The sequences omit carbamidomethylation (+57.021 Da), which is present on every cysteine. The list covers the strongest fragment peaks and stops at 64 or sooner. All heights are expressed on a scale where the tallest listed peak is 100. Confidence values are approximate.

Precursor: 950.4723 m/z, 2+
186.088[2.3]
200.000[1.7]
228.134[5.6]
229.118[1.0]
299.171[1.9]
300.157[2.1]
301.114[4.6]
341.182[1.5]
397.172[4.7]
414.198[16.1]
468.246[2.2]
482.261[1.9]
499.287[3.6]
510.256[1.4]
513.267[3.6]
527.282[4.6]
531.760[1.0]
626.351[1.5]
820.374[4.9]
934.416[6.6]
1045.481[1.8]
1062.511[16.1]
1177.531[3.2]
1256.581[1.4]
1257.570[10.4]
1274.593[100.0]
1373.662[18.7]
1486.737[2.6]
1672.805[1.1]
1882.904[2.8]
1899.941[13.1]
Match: LNADIVPDKNGNMTQNR (very high)
Molecular formula: C77H130N26O28S; Monoisotopic mass: 1898.9269 Da; Error: +1.7 ppm; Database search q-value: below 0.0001; Observed mass: 1898.930 Da; Order taken from the database: L1-N2, G11-R17
Peaks accounted for: 186.088 = int. NA | 228.134 = b2 | 229.118 = int. DI | 299.171 = b3 | 300.157 = int. ADI | 301.114 = int. NAD | 341.182 = int. PDK | 397.172 = b4-NH3 | 414.198 = b4 | 499.287 = a5 | 510.256 = b5-NH3 | 527.282 = b5 | 531.760 = y9^2 | 626.351 = b6 | 820.374 = y7 | 934.416 = y8 | 1045.481 = y9-NH3 | 1062.511 = y9 | 1177.531 = y10 | 1256.581 = y11-H2O | 1257.570 = y11-NH3 | 1274.593 = y11 | 1373.662 = y12 | 1486.737 = y13 | 1672.805 = y15 | 1899.941 = parent

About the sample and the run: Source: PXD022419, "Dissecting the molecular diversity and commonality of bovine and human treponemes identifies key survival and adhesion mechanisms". Experimental condition: organism: Treponema phagedenis; material: cell pellet. Proteolytic enzyme: trypsin. The experiment used Q Exactive as its mass spectrometer.